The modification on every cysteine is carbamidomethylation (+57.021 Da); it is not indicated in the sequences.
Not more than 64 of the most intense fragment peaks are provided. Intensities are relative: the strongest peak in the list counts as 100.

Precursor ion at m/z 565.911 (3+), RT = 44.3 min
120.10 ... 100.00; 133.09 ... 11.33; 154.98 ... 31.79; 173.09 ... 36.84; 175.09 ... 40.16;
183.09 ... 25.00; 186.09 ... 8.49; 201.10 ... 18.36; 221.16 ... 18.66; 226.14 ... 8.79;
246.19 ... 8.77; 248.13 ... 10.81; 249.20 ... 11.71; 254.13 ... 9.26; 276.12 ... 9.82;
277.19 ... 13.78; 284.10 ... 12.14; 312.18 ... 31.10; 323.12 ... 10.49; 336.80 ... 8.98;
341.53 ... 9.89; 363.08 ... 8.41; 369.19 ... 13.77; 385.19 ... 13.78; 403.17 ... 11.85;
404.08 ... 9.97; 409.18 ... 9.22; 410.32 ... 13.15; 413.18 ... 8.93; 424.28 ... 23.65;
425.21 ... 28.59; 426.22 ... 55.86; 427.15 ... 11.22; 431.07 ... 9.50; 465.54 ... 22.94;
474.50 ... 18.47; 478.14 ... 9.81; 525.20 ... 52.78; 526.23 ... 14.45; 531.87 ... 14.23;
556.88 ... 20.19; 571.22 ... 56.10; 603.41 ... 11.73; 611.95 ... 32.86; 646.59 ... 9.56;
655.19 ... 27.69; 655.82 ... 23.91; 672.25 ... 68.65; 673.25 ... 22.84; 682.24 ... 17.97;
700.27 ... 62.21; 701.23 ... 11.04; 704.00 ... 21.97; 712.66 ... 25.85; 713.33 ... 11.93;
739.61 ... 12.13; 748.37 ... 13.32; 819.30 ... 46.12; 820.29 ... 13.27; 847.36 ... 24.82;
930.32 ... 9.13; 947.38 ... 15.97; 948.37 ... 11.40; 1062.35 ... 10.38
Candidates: {"EAAN(deam)SCDQFFVNHR": "90%"}
Mods: deamidation on N4; Calculated mass: 1694.7107 Da; Share of listed intensity explained: 56%; Bonds covered: 11 of 13; Order not shown by the fragments: E1-A2, N4-S5
Assigned peaks: y1+ 175.09, y2+ 312.18, y3+ 426.22, y4+ 525.20, y5+ 672.25, y5++ 336.80, y6+ 819.30, y6++ 410.32, y7+ 947.38, y7++ 474.50, y8+ 1062.35, y8++ 531.87, y9++ 611.95, y11++ 712.66, y12++ 748.37, b2+ 201.10, y3-NH3+ 409.18, b2-H2O+ 183.09, b3-H2O+ 254.13, b4-H2O+ 369.19, a2+ 173.09, y10++ or y5-NH3+ 655.19, immonium F 120.10, y3+ isotope 427.15, y4+ isotope 526.23, y5+ isotope 673.25, y6+ isotope 820.29, y7+ isotope 948.37

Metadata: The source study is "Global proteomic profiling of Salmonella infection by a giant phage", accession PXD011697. The biological material was derived from Salmonella phage SPN3US. The sample: material: cells; medium: M9CA medium with glucose. Cleaved with trypsin. Spectra from Orbitrap Fusion Lumos. Fragment tolerance: 0.5 m/z.